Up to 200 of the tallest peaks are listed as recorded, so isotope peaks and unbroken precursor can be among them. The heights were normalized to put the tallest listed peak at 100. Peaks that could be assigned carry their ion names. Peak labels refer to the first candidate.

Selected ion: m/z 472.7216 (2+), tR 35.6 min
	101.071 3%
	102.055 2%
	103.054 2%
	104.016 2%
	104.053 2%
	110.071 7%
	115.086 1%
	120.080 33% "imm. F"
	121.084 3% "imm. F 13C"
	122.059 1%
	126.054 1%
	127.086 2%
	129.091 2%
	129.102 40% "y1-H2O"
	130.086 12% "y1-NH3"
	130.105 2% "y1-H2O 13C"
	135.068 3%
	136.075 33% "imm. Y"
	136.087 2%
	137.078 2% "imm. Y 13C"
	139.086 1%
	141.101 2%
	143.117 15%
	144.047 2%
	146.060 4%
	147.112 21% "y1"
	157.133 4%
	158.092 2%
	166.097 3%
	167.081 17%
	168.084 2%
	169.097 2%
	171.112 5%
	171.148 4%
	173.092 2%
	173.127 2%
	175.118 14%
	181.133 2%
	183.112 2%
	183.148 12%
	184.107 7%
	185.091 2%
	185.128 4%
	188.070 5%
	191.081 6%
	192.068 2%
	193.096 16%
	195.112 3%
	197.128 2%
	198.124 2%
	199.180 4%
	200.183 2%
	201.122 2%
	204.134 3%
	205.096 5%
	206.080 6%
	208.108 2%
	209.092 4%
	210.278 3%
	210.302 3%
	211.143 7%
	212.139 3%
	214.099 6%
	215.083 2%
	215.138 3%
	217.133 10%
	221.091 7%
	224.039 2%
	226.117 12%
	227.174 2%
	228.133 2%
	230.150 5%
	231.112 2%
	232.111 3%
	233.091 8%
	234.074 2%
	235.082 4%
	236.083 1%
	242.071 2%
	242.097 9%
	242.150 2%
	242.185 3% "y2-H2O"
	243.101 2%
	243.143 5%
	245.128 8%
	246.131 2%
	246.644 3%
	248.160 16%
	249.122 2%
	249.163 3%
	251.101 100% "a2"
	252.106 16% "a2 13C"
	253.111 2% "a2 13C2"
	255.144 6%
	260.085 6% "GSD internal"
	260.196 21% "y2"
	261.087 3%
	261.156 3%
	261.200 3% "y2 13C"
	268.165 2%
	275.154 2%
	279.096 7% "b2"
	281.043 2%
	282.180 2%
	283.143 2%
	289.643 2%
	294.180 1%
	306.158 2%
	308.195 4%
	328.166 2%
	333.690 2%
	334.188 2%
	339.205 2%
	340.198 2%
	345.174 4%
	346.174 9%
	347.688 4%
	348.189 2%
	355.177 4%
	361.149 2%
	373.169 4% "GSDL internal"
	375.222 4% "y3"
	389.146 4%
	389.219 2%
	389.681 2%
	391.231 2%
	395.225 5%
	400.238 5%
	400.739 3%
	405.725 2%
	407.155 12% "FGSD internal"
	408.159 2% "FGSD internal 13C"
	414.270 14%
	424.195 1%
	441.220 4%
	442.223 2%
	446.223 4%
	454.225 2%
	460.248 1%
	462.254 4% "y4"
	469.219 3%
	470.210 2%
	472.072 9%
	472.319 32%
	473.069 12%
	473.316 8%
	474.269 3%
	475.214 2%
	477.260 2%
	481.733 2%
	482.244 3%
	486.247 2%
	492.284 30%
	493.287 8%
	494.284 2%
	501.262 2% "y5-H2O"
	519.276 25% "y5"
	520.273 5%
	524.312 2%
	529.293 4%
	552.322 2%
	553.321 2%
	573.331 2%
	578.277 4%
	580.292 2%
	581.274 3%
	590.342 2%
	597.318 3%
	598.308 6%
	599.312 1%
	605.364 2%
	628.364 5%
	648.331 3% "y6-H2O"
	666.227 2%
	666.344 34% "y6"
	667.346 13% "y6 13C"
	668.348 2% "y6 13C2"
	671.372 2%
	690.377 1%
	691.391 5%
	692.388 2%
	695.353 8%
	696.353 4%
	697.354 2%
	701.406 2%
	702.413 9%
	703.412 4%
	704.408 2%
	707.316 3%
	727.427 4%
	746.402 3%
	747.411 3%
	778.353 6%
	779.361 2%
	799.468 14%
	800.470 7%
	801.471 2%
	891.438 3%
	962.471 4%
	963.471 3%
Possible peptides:
* DYFGSDLK (confidence 99%)
Modifications: none
Elemental formula: C43H61N9O15
Error: -0.1 ppm
Share of listed intensity explained: 36%
Bonds covered: 6 of 7
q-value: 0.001
Measured neutral mass: 943.429 Da
Stretches of unproven order: D1-Y2
Another precursor seems to contribute: QMLNKPPLPFTK, charge 3, m/z 471.94; its peaks: 248.160: y2, 395.225: y3, 492.284: y4, 605.364: y5, 702.413: y6, 799.468: y7

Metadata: Peptides were produced with trypsin as the protease. Instrument: Q Exactive HF.